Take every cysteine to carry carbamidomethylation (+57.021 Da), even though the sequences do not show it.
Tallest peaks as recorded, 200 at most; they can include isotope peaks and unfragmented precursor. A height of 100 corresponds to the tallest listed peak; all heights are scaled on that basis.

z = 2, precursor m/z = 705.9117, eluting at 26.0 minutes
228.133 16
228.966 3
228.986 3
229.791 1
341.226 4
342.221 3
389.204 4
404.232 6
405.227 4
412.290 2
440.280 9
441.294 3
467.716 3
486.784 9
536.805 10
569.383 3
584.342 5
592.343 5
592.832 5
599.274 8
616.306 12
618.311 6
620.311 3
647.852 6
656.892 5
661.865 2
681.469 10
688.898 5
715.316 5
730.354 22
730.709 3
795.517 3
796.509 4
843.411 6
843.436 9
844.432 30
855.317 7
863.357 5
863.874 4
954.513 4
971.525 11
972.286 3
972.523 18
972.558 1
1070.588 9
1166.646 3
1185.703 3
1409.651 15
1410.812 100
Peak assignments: 404.232 y3, 616.306 y5, 730.354 y6, 843.436 y7, 971.525 y8, 1070.588 y9, 592.343 y10^2+, 228.133 b2, 440.280 b4, 681.469 b6, 795.517 b7, 599.274 y5-NH3, 954.513 y8-NH3, 1166.646 y10-NH3, 647.852 y11-NH3^2+, 412.290 a4, 1410.812 parent
Proposed sequence: VQIVKINPDTQR, secure, 99%
Calculated mass: 1409.7991 Da; Bonds covered: 7 of 11; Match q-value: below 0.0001; From protein: 30S ribosomal protein S1 (CCNA_03702, A0A0H3CCW5); Location: 253-264

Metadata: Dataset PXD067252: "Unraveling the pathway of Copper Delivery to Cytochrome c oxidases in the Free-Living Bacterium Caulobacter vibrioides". Sampled organism(s): Caulobacter vibrioides NA1000. Recorded for this sample: strain: NA1000; material: whole cells. Digest: trypsin. Recorded on timsTOF Pro.